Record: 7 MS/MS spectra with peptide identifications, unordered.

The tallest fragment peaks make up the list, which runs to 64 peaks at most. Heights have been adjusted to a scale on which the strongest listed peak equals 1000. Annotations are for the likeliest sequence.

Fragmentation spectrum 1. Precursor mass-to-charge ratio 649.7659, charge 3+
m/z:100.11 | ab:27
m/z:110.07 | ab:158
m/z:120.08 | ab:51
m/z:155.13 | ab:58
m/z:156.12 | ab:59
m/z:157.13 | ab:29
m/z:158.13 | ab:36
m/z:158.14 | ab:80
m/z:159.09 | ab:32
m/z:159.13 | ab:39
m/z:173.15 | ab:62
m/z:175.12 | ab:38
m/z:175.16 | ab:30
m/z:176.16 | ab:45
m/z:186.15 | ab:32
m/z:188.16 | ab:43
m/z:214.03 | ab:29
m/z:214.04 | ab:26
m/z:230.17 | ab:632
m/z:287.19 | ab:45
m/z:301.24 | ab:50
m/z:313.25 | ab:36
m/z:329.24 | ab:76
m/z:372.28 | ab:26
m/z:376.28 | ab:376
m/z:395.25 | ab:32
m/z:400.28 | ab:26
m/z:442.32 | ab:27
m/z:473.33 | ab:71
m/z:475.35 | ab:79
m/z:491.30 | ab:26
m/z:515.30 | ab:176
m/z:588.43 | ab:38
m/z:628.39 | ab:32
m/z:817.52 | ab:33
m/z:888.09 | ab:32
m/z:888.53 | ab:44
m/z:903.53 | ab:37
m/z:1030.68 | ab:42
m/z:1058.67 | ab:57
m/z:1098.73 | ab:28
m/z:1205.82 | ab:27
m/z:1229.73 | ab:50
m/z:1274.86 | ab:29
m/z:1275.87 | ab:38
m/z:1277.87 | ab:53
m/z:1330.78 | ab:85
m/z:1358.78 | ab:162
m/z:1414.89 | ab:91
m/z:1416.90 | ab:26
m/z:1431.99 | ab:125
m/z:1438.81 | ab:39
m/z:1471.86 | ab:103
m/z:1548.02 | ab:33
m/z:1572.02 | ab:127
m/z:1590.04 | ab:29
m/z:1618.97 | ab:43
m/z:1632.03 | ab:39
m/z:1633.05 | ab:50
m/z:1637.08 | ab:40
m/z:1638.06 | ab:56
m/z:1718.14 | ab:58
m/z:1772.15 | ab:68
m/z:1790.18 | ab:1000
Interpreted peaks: 230.17 tag ion, 287.19 b1, 372.28 a2, 376.28 y1, 400.28 b2, 491.30 y2, 515.30 b3, 628.39 b4, 1098.73 b6, 1205.82 y4, 1431.99 y6
Plausible peptides:
#1 [TMT6plex]-GIDLLK[TMT6plex]K[TMT6plex]DK[TMT6plex] picked at isotope +1 (99%)
Elemental formula: C78[13C]16H164N16[15N]4O22 | Monoisotopic mass: 1945.2747 Da | Explained intensity: 29% | Protein match: Matrin-3 (MATR3, P43243) | Order not shown by the fragments: none

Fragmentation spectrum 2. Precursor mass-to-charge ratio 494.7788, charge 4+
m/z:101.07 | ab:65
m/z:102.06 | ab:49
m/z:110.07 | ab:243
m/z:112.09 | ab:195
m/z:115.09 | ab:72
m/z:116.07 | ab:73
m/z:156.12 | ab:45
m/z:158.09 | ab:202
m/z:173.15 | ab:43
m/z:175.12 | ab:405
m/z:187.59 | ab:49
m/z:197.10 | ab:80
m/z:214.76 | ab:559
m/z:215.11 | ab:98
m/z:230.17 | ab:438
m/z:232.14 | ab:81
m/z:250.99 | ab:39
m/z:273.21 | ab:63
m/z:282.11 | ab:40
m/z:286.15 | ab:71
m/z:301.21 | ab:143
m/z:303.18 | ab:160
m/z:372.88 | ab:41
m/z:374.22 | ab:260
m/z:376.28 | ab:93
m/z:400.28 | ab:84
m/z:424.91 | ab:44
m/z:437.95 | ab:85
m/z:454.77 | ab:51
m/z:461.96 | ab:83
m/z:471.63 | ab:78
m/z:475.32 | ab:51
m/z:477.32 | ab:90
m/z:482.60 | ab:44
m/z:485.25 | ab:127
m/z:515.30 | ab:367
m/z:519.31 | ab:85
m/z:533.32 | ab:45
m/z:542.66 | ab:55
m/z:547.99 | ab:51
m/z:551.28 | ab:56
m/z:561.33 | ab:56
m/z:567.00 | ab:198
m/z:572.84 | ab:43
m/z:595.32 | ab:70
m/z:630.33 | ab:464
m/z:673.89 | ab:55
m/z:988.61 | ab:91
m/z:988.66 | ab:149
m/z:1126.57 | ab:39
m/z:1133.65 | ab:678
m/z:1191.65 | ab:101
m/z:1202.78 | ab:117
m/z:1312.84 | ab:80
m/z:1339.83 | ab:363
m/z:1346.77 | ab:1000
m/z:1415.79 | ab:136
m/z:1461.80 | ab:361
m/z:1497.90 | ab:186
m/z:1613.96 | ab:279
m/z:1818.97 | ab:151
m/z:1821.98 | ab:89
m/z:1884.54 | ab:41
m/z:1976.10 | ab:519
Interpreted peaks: 101.07 imm. Q, 112.09 imm. R-NH3, 158.09 y1-NH3, 175.12 y1, 230.17 tag ion, 273.21 a1, 301.21 b1, 400.28 b2, 454.77 y6^2, 515.30 b3, 551.28 y5, 630.33 b4, 673.89 y10^2, 1133.65 y8, 1346.77 y10, 1461.80 y11, 1976.10 prec
Plausible peptides:
#1 [TMT6plex]-AVDN[Deamidated]GRPQK[TMT6plex]SSTTR (90%)
Elemental formula: C76[13C]8H144N24[15N]2O28 | Monoisotopic mass: 1975.0852 Da | Explained intensity: 50% | Protein match: Protocadherin Fat 1 (FAT1, Q14517) | Order not shown by the fragments: G5-R6, P7-Q8, S10-T13

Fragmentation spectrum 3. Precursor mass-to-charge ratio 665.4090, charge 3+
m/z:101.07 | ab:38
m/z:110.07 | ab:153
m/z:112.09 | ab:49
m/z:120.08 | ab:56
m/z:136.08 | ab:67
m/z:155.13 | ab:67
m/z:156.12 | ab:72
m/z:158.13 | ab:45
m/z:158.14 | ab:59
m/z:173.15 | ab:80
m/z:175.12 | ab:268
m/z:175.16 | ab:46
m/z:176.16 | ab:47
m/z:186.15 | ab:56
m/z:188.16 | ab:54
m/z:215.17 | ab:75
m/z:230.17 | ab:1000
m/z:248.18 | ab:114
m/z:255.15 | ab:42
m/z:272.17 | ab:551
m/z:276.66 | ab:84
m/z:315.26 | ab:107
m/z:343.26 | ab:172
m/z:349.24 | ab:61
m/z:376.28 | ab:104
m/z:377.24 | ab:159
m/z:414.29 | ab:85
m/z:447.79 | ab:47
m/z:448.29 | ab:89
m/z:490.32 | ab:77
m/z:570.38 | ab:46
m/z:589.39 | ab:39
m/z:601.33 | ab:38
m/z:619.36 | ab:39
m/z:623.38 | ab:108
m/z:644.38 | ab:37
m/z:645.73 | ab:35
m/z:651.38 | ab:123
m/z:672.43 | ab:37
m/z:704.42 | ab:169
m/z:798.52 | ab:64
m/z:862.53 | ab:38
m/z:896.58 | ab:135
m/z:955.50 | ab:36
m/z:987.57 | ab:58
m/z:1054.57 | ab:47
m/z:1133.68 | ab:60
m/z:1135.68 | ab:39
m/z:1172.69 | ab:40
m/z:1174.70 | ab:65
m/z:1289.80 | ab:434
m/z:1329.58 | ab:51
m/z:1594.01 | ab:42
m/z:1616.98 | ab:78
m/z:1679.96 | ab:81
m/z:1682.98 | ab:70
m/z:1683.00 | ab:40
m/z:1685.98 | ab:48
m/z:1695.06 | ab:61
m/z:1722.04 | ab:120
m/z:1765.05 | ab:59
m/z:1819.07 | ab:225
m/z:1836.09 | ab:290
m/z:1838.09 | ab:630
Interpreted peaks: 112.09 imm. R-NH3, 120.08 imm. F, 175.12 y1, 230.17 tag ion, 255.15 y2-NH3, 272.17 y2, 349.24 a1, 377.24 b1, 490.32 b2, 589.39 b3, 704.42 b4, 1289.80 y7, 1616.98 y10, 1722.04 b9
Plausible peptides:
#1 [TMT6plex]-FLVDSSK[TMT6plex]K[TMT6plex]EPR picked at isotope +1 (99%)
Elemental formula: C82[13C]12H156N19[15N]3O24 | Monoisotopic mass: 1992.1976 Da | Explained intensity: 42% | Protein match: Probable glutathione peroxidase 8 (GPX8, Q8TED1) | Order not shown by the fragments: S5-E9

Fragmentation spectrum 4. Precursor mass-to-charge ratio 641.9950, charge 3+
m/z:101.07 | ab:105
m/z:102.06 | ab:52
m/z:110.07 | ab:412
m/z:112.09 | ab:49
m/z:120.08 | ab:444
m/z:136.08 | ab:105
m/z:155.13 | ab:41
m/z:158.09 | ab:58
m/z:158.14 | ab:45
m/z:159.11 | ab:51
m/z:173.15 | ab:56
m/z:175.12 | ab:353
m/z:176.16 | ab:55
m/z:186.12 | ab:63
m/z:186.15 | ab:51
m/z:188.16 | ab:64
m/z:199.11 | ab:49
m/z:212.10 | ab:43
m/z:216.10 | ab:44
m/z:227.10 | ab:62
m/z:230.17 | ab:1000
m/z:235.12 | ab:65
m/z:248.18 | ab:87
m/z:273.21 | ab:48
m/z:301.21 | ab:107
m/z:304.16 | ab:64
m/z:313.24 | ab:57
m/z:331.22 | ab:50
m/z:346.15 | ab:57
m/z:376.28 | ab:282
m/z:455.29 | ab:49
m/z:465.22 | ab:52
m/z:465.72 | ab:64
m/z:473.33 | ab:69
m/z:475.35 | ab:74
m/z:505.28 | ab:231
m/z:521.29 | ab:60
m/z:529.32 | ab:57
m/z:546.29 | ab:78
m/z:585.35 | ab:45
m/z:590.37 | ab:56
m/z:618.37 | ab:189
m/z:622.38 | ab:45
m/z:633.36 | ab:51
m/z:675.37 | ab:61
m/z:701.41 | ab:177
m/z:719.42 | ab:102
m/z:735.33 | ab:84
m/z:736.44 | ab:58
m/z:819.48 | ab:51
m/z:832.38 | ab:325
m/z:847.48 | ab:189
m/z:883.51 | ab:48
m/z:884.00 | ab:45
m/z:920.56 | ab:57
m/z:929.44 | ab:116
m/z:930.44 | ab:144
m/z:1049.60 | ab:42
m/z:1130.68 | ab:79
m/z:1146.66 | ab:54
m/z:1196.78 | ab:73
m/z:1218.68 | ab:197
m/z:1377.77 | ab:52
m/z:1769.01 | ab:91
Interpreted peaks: 101.07 imm. Q, 102.06 imm. E, 112.09 imm. R-NH3, 120.08 imm. F, 158.09 y1-NH3, 175.12 y1, 230.17 tag ion, 304.16 y2, 331.22 b1, 465.22 y8^2, 465.72 y8^2 M+1, 505.28 b3, 590.37 a4, 618.37 b4, 701.41 b5-H2O, 719.42 b5, 735.33 y6, 819.48 a6, 832.38 y7, 847.48 b6, 929.44 y8, 930.44 y8 M+1
Plausible peptides:
#1 [TMT6plex]-TSSLTQFPPSQSEER picked at isotope +1 (99%)
Elemental formula: C79[13C]4H132N21[15N]O30 | Monoisotopic mass: 1921.9584 Da | Explained intensity: 55% | Protein match: Ran-binding protein 3 (RANBP3, Q9H6Z4) | Order not shown by the fragments: S10-E13

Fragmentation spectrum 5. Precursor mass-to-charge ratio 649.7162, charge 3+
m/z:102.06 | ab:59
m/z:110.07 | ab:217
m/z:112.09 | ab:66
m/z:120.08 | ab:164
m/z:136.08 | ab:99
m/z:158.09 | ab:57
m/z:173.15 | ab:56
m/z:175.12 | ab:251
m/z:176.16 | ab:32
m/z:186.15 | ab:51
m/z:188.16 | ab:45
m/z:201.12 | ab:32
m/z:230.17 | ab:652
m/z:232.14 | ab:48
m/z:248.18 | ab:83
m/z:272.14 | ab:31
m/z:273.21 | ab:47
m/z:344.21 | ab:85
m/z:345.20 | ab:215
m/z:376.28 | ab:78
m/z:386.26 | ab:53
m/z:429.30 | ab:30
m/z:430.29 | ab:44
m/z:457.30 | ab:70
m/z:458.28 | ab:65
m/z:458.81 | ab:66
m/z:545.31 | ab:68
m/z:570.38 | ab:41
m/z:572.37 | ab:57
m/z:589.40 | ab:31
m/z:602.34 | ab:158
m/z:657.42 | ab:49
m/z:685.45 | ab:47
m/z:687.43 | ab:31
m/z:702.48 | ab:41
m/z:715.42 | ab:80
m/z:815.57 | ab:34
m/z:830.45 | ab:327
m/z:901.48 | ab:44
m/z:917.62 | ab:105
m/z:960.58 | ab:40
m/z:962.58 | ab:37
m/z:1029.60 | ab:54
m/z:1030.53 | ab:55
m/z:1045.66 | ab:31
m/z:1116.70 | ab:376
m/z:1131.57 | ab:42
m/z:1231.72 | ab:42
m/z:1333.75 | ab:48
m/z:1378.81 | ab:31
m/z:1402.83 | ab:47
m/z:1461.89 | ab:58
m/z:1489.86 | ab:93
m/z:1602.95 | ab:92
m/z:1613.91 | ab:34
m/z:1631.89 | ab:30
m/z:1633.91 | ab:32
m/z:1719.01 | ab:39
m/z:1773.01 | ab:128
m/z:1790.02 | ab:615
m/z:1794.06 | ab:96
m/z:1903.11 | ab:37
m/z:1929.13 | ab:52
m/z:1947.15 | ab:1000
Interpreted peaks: 102.06 imm. E, 112.09 imm. R-NH3, 158.09 y1-NH3, 175.12 y1, 230.17 tag ion, 232.14 y2, 345.20 b1, 430.29 a2, 458.28 b2, 458.81 y6^2, 545.31 b3, 572.37 y3-NH3, 589.40 y3, 602.34 b4, 685.45 y4-NH3, 687.43 a5, 702.48 y4, 715.42 b5, 815.57 y5, 830.45 b6, 901.48 b7, 1030.53 b8, 1045.66 y7, 1116.70 y8, 1131.57 b9, 1231.72 y9
Plausible peptides:
#1 [TMT6plex]-DLSGLDAETLLK[TMT6plex]GR picked at isotope +1 (99%)
Elemental formula: C79[13C]8H150N20[15N]2O27 | Monoisotopic mass: 1945.1250 Da | Explained intensity: 43% | Protein match: Tyrosine-protein phosphatase non-receptor type 6 (PTPN6, P29350) | Order not shown by the fragments: none

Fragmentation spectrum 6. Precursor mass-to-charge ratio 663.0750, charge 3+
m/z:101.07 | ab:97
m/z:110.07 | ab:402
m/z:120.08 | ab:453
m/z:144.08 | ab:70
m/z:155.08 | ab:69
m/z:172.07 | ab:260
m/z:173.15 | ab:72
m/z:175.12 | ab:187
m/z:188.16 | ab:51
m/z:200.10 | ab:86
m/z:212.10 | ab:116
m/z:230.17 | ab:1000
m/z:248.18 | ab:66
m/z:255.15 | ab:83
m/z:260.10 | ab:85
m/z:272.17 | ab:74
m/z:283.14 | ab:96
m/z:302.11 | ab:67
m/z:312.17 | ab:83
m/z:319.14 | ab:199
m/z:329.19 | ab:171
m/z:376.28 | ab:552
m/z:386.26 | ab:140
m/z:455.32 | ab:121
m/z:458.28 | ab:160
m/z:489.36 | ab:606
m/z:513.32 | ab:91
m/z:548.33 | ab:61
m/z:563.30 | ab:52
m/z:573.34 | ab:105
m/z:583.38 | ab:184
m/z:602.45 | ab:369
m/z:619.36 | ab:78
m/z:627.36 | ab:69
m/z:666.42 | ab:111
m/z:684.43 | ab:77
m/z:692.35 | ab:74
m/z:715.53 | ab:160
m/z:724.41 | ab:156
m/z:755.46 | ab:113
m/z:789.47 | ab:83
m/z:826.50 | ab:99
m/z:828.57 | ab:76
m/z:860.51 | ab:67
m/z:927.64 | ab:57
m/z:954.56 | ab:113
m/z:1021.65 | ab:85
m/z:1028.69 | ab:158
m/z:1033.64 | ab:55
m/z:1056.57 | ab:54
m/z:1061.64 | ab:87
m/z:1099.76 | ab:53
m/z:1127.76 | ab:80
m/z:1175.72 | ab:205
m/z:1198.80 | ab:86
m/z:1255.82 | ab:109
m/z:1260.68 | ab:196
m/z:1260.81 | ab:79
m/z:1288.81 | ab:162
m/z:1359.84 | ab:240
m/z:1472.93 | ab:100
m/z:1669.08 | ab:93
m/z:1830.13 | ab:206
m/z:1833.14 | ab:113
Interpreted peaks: 101.07 imm. Q, 120.08 imm. F, 144.08 a2, 172.07 b2, 230.17 tag ion, 302.11 b3-NH3, 319.14 b3, 376.28 y1, 489.36 y2, 583.38 int(PK[TMT6plex]Q), 602.45 y3, 684.43 int(PK[TMT6plex]QT), 715.53 y4, 755.46 int(PK[TMT6plex]QTA), 826.50 int(PK[TMT6plex]QTAA), 1056.57 b8-NH3, 1669.08 y11
Plausible peptides:
#1 NGFPK[TMT6plex]QTAAQLILK[TMT6plex] (90%)
Elemental formula: C86[13C]8H157N21[15N]2O23 | Monoisotopic mass: 1986.2032 Da | Explained intensity: 46% | Protein match: Core histone macro-H2A.1 (MACROH2A1, O75367) | Order not shown by the fragments: N1-G2, P4-Q10

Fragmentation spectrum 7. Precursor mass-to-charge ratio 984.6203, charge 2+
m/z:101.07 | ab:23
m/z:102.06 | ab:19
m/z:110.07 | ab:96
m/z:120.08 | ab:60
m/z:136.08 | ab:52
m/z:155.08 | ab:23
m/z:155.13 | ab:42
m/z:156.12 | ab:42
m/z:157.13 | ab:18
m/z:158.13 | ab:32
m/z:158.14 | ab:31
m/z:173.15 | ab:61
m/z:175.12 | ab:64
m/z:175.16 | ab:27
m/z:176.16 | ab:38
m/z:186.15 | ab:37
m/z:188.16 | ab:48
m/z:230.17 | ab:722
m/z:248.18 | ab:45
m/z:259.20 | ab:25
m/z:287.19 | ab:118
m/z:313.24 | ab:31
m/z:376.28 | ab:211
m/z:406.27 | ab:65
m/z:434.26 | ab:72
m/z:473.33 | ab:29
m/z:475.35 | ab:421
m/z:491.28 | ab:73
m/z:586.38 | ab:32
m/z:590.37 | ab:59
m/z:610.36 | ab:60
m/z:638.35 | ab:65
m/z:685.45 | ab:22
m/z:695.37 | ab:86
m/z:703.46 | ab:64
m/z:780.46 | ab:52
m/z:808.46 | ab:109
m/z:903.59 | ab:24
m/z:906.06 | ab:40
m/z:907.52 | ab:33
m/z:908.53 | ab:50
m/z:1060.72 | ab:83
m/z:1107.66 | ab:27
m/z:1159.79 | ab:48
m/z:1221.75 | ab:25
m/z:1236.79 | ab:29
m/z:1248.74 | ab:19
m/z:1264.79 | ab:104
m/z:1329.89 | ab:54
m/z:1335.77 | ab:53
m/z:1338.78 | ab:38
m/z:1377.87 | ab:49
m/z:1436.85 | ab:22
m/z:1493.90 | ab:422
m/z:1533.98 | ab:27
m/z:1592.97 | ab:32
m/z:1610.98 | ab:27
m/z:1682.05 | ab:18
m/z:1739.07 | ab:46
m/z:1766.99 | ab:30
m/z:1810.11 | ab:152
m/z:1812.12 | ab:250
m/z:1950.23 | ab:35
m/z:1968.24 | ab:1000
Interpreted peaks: 120.08 imm. F, 230.17 tag ion, 259.20 a1, 287.19 b1, 376.28 y1, 406.27 a2, 434.26 b2, 475.35 y2, 491.28 b3, 586.38 int(K[TMT6plex]LD), 590.37 y3, 610.36 a4, 638.35 b4, 685.45 y4-H2O, 695.37 b5, 703.46 y4, 780.46 a6, 808.46 b6, 907.52 b7, 908.53 b7 M+1, 1060.72 y5, 1159.79 y6, 1236.79 a8, 1264.79 b8, 1329.89 y8, 1377.87 b9, 1533.98 y10
Plausible peptides:
#1 [TMT6plex]-GFGFGLVK[TMT6plex]LDVK[TMT6plex] picked at isotope +1 (99%)
Elemental formula: C86[13C]12H158N17[15N]3O21 | Monoisotopic mass: 1966.2224 Da | Explained intensity: 48% | Protein match: Non-selective voltage-gated ion channel VDAC2 (VDAC2, P45880) | Order not shown by the fragments: none

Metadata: Sample organism: Homo sapiens. Proteolysis: trypsin. The instrument was Q Exactive HF-X. Where isotope peaks gave a fragment's charge, it was converted to its singly charged m/z.